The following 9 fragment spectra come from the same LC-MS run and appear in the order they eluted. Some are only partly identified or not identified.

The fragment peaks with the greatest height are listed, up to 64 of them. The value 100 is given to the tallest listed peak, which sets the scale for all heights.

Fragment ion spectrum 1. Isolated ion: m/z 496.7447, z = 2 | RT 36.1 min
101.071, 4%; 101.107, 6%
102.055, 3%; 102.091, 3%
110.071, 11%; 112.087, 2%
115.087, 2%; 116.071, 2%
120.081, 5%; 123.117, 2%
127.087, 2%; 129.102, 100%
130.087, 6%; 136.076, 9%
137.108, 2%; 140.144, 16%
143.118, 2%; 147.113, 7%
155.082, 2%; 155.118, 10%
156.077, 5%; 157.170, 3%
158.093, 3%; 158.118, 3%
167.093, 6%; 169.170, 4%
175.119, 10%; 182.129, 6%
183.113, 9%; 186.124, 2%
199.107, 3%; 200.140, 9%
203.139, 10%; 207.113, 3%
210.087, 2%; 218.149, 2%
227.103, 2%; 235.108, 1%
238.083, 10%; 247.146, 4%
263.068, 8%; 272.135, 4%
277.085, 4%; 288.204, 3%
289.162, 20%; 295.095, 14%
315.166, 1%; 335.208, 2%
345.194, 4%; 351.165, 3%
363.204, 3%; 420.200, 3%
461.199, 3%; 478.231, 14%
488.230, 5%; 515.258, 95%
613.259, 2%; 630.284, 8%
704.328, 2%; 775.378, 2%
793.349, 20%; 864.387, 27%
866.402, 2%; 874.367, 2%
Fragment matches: 101.107 a1; 102.055 Imm-E; 112.087 Imm-R-NH3; 136.076 Imm-Y; 158.093 y1-NH3; 175.119 y1; 182.129 b2-H2O; 183.113 b2-NH3; 199.107 int PE-CO; 200.140 b2; 207.113 int AY-CO; 227.103 int PE; 235.108 int AY; 272.135 y2-NH3; 289.162 y2; 335.208 a3; 345.194 b3-H2O; 363.204 b3; 461.199 b4-NH3; 478.231 b4; 488.230 precursor-NH3(2+); 515.258 y4; 613.259 y5-NH3; 630.284 y5; 704.328 b6; 793.349 y6; 864.387 y7
Peptide matches:
#1 KAYDPENR - almost certain
Observed mass: 991.475 Da
Stretches of unproven order: P5-E6

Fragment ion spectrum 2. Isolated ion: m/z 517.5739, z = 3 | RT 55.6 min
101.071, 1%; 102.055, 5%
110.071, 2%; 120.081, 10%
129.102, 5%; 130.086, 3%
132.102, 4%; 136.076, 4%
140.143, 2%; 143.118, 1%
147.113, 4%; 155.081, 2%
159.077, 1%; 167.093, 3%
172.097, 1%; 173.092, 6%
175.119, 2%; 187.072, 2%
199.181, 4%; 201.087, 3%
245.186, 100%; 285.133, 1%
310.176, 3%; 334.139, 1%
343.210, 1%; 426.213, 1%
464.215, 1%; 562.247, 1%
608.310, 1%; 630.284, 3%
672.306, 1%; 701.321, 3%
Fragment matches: 101.071 Imm-Q; 102.055 Imm-E; 110.071 Imm-H; 120.081 Imm-F; 129.102 y1-H2O; 130.086 y1-NH3; 136.076 Imm-Y; 147.113 y1; 173.092 a2; 201.087 b2; 310.176 y2; 672.306 y5
Peptide matches:
#1 AEFHH(+57.02)SIM(+15.99)SQYK - less likely
#2 AEFH(+57.02)HSIM(+15.99)SQYK - less likely
Observed mass: 1549.700 Da

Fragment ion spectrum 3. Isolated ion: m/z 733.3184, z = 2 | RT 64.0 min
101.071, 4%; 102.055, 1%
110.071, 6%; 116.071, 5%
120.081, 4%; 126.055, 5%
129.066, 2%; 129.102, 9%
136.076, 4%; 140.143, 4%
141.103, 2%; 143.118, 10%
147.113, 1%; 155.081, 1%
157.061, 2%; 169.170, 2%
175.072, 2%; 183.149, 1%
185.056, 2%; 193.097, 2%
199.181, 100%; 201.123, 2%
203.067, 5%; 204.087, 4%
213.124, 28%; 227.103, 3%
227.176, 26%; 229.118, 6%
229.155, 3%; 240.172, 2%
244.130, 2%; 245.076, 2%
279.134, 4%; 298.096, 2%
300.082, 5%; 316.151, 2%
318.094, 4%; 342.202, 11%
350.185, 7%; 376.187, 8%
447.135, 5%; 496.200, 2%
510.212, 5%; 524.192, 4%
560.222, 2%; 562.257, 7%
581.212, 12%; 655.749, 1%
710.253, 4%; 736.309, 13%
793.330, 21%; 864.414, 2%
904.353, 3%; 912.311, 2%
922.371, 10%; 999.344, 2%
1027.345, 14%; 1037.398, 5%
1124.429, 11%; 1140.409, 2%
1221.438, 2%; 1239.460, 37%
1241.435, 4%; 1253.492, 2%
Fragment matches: 102.055 Imm-E; 110.071 Imm-H; 116.071 y1; 155.081 int GP; 175.072 int DS-CO; 185.056 int DS-H2O; 199.181 a2; 201.123 int ID-CO; 203.067 int DS; 213.124 y2; 227.103 int PE; 227.176 b2; 229.118 int ID; 245.076 int DE; 298.096 int C(+57.02)H; 300.082 int DSD-H2O; 316.151 int IDS; 318.094 int DSD; 342.202 b3; 350.185 y3; 447.135 int DSDE; 510.212 y4; 524.192 int PEC(+57.02)H; 736.309 y6; 793.330 y7; 922.371 y8; 1037.398 y9; 1124.429 y10; 1221.438 y11-H2O; 1239.460 y11
Peptide matches:
#1 IIDSDEGPEC(+57.02)HPP - almost certain
Observed mass: 1464.622 Da
Stretches of unproven order: P8-E9

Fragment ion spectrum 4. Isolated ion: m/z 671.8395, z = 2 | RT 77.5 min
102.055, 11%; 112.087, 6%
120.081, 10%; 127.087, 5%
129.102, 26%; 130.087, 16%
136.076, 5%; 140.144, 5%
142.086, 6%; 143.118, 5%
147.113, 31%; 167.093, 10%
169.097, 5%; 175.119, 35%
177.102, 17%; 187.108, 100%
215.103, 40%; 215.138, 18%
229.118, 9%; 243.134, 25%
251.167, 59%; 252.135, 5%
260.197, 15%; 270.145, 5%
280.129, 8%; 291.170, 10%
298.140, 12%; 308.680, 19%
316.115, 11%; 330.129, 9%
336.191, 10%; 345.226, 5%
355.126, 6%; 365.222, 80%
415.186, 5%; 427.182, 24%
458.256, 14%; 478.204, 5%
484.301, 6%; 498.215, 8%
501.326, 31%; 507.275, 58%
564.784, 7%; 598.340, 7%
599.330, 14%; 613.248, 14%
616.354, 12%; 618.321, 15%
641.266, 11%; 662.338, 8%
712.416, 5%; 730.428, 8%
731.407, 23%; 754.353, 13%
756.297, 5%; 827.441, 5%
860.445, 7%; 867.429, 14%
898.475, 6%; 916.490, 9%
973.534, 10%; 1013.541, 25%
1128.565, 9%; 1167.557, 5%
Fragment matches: 102.055 Imm-E; 129.102 y1-H2O; 130.087 y1-NH3; 136.076 Imm-Y; 147.113 y1; 187.108 a2; 215.103 b2; 260.197 y2; 330.129 b3; 427.182 b4; 478.204 int PGEH(+57.02); 507.275 y8(2+); 564.784 y9(2+); 613.248 b6; 641.266 int PGEH(+57.02)Y; 730.428 y5; 754.353 int PGEH(+57.02)YI; 898.475 y7-H2O; 916.490 y7; 1013.541 y8; 1128.565 y9
Peptide matches:
#1 DVDPGEH(+57.02)YILK - more likely than not
Observed mass: 1341.664 Da

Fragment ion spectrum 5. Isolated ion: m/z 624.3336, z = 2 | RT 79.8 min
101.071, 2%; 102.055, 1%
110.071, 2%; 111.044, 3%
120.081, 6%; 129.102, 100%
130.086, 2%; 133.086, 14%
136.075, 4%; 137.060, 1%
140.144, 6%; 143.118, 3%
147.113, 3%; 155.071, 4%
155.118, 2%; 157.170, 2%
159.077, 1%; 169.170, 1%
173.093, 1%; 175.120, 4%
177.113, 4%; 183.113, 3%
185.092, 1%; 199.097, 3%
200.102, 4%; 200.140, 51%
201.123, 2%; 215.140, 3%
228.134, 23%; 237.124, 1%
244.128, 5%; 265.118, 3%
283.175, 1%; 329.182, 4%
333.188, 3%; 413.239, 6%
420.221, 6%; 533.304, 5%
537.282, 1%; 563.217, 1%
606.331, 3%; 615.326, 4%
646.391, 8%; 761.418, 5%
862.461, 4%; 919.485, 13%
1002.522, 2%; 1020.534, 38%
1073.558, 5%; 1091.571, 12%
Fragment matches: 129.102 a1; 159.077 int TG; 173.093 int AT; 175.120 y1; 183.113 int LS-H2O; 200.140 a2; 201.123 int LS; 228.134 b2; 329.182 b3; 333.188 y3; 420.221 y4; 533.304 y5; 537.282 y11-H2O(2+); 615.326 precursor-H2O(2+); 646.391 y6; 761.418 y7; 862.461 y8; 919.485 y9; 1002.522 y10-H2O; 1020.534 y10; 1073.558 b11; 1091.571 y11
Peptide matches:
#1 (+57.02)-VATGTDLLSGTR - more likely than not
Observed mass: 1246.653 Da

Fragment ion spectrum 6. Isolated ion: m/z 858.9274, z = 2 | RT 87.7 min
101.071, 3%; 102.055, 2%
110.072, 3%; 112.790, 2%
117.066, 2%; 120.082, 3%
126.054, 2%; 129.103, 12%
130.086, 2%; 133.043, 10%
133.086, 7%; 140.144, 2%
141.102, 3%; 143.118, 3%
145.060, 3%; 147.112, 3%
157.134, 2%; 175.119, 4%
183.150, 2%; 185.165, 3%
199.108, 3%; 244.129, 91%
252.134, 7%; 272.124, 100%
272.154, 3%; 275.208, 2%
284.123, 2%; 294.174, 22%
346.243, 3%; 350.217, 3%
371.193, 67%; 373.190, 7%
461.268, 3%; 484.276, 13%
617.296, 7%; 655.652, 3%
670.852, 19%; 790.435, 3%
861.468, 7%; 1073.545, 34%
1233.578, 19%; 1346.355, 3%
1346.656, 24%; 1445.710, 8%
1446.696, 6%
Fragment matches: 102.055 Imm-E; 129.103 y1-H2O; 130.086 y1-NH3; 133.043 Imm-C(cam); 145.060 a1; 147.112 y1; 244.129 a2; 272.124 b2; 275.208 y2; 284.123 int PDA; 346.243 y3; 371.193 b3; 373.190 int VIC(+57.02); 461.268 y4; 484.276 b4; 617.296 y11(2+); 790.435 y7; 861.468 y8; 1073.545 y10; 1233.578 y11; 1346.656 y12; 1445.710 y13
Peptide matches:
#1 (+57.02)-DVVIC(+57.02)PDASLEDAKK - more likely than not
Observed mass: 1715.840 Da

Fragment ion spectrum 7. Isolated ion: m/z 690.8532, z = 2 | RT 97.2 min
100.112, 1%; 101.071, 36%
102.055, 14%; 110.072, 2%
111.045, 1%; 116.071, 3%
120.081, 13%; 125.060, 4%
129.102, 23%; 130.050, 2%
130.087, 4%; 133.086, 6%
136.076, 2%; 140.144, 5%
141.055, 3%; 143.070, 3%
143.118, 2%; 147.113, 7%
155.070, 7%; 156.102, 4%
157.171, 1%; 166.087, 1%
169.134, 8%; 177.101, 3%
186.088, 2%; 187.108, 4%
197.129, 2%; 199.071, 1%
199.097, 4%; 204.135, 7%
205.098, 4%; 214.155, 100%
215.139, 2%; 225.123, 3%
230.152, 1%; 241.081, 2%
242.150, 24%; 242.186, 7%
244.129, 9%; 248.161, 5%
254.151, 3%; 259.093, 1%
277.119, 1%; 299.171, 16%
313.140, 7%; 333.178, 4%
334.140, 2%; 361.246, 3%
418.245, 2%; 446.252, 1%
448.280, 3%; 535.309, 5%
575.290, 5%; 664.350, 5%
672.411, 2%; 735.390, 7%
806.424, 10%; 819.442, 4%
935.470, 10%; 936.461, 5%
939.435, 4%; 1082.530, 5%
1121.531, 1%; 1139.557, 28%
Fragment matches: 101.071 a1; 102.055 Imm-E; 120.081 Imm-F; 129.102 y1-H2O; 130.087 y1-NH3; 147.113 y1; 177.101 int GF-CO; 197.129 int LT-H2O; 205.098 int GF; 214.155 a2; 215.139 int LT; 230.152 y2-H2O; 242.150 b2; 248.161 y2; 277.119 int FE; 299.171 b3; 334.140 int GFE; 361.246 y3; 448.280 y4; 535.309 y5; 575.290 b5; 664.350 y6; 735.390 y7; 806.424 y8; 935.470 y9; 1082.530 y10; 1139.557 y11
Peptide matches:
#1 (+57.02)-ALGFEAAESSLTK - more likely than not
Observed mass: 1379.692 Da

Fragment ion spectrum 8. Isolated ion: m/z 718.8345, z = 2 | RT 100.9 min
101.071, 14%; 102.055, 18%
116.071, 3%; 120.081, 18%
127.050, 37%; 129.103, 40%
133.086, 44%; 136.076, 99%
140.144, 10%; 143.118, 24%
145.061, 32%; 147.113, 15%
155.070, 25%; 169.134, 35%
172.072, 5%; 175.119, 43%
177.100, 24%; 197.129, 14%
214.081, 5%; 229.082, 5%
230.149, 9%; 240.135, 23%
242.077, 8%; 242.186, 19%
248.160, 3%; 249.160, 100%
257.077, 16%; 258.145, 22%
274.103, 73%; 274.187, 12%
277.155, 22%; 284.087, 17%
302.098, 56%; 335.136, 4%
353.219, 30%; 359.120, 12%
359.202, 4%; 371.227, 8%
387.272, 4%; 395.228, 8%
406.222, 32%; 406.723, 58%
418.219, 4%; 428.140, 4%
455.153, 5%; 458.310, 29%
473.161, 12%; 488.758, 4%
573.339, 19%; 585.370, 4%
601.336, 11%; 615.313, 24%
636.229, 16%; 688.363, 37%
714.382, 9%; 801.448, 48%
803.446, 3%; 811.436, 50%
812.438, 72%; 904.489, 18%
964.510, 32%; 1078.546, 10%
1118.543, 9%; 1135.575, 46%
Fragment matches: 136.076 Imm-Y; 175.119 y1; 274.103 a2; 274.187 y2; 284.087 b2-H2O; 302.098 b2; 335.136 int GNY; 359.120 b3; 387.272 y3; 455.153 b4-H2O; 458.310 y4; 473.161 b4; 573.339 y5; 636.229 b5; 688.363 y6; 801.448 y7; 964.510 y8; 1078.546 y9; 1118.543 y10-NH3; 1135.575 y10
Peptide matches:
#1 DE(+57.02)GNYLDDALVR - less likely
#2 (+57.02)-DEGNYLDDALVR - less likely
#3 D(+57.02)EGNYLDDALVR - less likely
Observed mass: 1435.654 Da

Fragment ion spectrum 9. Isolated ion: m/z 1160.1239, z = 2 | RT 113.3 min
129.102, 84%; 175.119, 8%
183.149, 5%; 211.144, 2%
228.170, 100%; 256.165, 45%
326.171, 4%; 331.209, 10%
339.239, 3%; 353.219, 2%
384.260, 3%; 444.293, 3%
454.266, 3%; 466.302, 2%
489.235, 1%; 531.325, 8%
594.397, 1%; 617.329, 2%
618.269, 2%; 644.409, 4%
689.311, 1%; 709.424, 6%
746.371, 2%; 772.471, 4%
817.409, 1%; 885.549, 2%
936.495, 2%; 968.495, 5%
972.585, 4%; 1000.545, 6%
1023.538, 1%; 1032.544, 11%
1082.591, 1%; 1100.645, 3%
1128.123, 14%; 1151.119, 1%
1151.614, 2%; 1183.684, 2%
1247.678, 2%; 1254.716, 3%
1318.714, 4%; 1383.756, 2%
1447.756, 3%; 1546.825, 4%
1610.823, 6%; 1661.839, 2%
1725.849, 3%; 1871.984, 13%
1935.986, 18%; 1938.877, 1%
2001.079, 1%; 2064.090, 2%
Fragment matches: 129.102 a1; 175.119 y1; 183.149 int PL-CO; 211.144 int PL; 228.170 a2; 256.165 b2; 326.171 int PLD; 331.209 y3; 339.239 int KPL; 384.260 b3; 444.293 y4; 454.266 int KPLD; 489.235 int PLDY; 531.325 y5; 594.397 b5; 644.409 y6; 689.311 int PLDYEA; 709.424 b6; 772.471 y7; 885.549 y8; 936.495 y17-CH4SO(2+); 968.495 y17(2+); 972.585 y9; 1000.545 y18-CH4SO(2+); 1023.538 b18(2+); 1032.544 y18(2+); 1100.645 y10; 1128.123 precursor-CH4SO(2+); 1151.119 precursor-H2O(2+); 1151.614 precursor-NH3(2+); 1183.684 y11-CH4SO; 1247.678 y11; 1254.716 y12-CH4SO; 1318.714 y12; 1383.756 y13-CH4SO; 1447.756 y13; 1546.825 y14-CH4SO; 1610.823 y14; 1661.839 y15-CH4SO; 1725.849 y15; 1871.984 y17-CH4SO; 1935.986 y17; 2064.090 y18
Peptide matches:
#1 (+57.02)-VVKPLDYEAM(+15.99)QSLQLSIGVR - more likely than not
Observed mass: 2318.233 Da

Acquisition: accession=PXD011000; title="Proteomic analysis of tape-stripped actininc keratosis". organism=Homo sapiens. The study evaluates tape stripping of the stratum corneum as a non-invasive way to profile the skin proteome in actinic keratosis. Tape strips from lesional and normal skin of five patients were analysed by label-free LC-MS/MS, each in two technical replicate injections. Sample conditions: material: skin stratum corneum (tape strip); clinical group: normal skin. Protease used: trypsin. Fragmentation was carried out by HCD, with Q Exactive as the instrument.